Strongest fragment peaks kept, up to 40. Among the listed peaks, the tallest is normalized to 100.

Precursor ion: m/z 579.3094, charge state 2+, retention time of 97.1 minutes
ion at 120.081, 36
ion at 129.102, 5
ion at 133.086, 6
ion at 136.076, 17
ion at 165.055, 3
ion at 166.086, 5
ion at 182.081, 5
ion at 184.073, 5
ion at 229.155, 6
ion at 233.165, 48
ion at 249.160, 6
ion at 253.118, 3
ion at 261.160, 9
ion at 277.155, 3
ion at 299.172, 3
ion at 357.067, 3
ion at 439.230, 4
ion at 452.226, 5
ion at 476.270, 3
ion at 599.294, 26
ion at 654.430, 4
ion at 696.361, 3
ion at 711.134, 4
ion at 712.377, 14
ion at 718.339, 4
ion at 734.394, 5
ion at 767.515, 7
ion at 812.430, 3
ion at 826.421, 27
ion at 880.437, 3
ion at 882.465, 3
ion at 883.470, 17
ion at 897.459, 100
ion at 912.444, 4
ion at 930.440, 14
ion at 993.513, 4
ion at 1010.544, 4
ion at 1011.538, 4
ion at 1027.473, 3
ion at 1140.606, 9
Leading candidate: FIANLFNRY (0.99)
PTMs: none
Elemental formula: C56H80N14O13
Theoretical neutral mass: 1156.6029 Da
Precursor mass error: +1.1 ppm
Share of listed intensity explained: 69%
Bond coverage: 7 of 8
From protein: Plastin-2 (LCP1, P13796)
Position in protein: 366-374
Taxon: Homo sapiens
Neutral mass: 1156.604 Da
Peak labels:
897.46,y7
233.17,a2
120.08,F immonium
826.42,y6
599.29,y4
136.08,Y immonium
712.38,y5
261.16,b2
452.23,y3
182.08,y1
993.51,y8-17
1010.54,y8
880.44,y7-17
299.17,internal IAN

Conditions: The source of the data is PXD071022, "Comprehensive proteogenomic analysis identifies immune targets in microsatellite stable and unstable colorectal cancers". organism=Homo sapiens. Sample conditions: material: primary tumor tissue (colon); clinical group: colorectal adenocarcinoma; extract: HLA class I peptides (W6/32 immunoprecipitation). No protease was used to prepare these peptides. Data were collected on Orbitrap Ascend.